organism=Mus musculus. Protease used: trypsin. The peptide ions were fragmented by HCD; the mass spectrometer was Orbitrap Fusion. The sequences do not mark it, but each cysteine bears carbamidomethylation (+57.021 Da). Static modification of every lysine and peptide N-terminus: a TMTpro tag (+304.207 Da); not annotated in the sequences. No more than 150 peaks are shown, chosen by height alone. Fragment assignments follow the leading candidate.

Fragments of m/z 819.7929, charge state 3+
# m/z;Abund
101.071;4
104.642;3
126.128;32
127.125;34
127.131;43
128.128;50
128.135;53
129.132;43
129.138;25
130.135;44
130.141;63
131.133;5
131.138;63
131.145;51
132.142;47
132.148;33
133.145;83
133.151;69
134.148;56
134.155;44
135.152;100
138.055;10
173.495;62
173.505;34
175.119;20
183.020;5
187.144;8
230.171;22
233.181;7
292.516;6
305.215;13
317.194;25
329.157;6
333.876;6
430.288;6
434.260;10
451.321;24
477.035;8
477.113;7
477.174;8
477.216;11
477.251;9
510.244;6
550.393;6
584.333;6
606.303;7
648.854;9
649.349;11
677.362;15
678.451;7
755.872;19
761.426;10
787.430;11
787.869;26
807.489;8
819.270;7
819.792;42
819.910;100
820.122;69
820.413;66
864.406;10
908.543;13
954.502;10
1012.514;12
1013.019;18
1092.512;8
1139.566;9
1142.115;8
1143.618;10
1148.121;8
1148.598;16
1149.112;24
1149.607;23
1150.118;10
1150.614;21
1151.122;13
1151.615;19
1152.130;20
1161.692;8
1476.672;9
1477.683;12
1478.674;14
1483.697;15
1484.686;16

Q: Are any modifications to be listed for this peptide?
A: No, none.

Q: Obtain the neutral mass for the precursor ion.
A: 2456.357 Da; that is (m/z − 1.00728) times 3.

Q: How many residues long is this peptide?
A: 14 residues.

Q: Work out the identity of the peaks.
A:
451.321  y1 +K
550.393  y2 +V
678.451  y3 +Q
807.489  y4 +E
908.543  y5 +T
1161.692  y8 +GPV
606.303  b3 +GDE
584.333  b5(2+) +KE
648.854  b6(2+) +E
677.362  b7(2+) +G
954.502  b12(2+)
101.071  immonium Q
305.215  tag ion
126.128  reporter ion
127.125  reporter ion
127.131  reporter ion
128.128  reporter ion
128.135  reporter ion
129.132  reporter ion
129.138  reporter ion
130.135  reporter ion
130.141  reporter ion
131.133  reporter ion
131.138  reporter ion
131.145  reporter ion
132.142  reporter ion
132.148  reporter ion
133.145  reporter ion
133.151  reporter ion
134.148  reporter ion
134.155  reporter ion
135.152  reporter ion

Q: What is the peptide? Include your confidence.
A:
  GDEKEEGPVTEQVK, almost certain, 99%

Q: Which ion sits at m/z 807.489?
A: m/z 807.489 represents y4, namely the last 4 residues (EQVK), charge 1+.